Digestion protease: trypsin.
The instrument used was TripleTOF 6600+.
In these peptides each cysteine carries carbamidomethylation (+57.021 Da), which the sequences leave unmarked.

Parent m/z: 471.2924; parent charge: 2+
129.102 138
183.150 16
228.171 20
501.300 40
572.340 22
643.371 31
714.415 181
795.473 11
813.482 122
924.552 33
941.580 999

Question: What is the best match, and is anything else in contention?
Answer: KVAAAPLGSK
Confidence in the match: very high, 99%

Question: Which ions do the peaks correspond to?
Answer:
y1-H2O: 129.102
b2: 228.171
y5: 501.300
y6: 572.340
y8: 714.415
b9: 795.473
y9: 813.482
precursor: 941.580

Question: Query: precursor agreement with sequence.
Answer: The computed m/z is 471.2926; the error is therefore -0.3 ppm.

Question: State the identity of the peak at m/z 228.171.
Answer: It is b2 at m/z 228.171: the first 2 residues (KV), charge 1+.